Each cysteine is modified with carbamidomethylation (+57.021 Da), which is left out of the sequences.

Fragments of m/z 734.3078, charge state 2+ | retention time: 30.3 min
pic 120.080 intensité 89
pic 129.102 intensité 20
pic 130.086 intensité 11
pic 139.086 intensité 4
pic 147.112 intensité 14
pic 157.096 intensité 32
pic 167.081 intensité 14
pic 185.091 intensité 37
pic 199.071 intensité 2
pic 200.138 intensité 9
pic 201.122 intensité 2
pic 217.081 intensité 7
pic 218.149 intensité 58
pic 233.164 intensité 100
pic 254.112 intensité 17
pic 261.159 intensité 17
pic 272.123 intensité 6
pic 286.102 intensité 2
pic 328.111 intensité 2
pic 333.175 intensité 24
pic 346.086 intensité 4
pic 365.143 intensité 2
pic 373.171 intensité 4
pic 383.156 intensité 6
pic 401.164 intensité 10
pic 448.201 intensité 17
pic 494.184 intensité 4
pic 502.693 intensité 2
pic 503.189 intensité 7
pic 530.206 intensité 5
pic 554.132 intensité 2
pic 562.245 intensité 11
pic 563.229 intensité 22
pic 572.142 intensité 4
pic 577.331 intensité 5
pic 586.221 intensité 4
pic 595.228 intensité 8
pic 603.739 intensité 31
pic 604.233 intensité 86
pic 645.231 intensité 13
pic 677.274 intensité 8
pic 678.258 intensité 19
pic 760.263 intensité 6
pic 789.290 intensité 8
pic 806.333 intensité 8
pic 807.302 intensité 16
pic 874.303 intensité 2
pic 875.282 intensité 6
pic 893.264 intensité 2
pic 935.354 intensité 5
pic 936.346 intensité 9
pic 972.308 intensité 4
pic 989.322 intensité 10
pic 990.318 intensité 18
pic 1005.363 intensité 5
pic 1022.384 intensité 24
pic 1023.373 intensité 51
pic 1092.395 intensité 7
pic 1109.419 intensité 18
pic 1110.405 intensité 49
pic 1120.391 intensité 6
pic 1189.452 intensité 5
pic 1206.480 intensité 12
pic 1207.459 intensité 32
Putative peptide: FLPSSEEDN(+0.98)DDAK
Confidence: 99%
Elemental formula: C61H90N14O28 | Precursor error: -2.6 ppm | Share of listed intensity explained: 80% | Measured neutral mass: 1466.601 Da | Residues the ladder does not order: F1-L2
Ion assignments: imm F = 120.080; y1-H2O = 129.102; y1-NH3 = 130.086; y1 = 147.112; int PS-CO = 157.096; int PS-H2O = 167.081; int PS = 185.091; int SE-H2O = 199.071; y2-H2O = 200.138; y2-NH3 = 201.122; int SE = 217.081; y2 = 218.149; a2 = 233.164; int PSS-H2O = 254.112; b2 = 261.159; int PSS = 272.123; y3 = 333.175; int DN(+0.98)D = 346.086; int PSSE = 401.164; y4 = 448.201; y9-H2O++ = 503.189; int PSSEE = 530.206; y5 = 563.229; y11-H2O++ = 595.228; y11++ = 604.233; int PSSEED = 645.231; y6 = 678.258; y7-H2O = 789.290; y7 = 807.302; y8 = 936.346; y9-H2O = 1005.363; y9 = 1023.373; y10-H2O = 1092.395; y10 = 1110.405; y11-H2O = 1189.452; y11 = 1207.459

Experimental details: Sample: Homo sapiens. Digestion of the proteins employed trypsin. MS/MS fragmentation: HCD.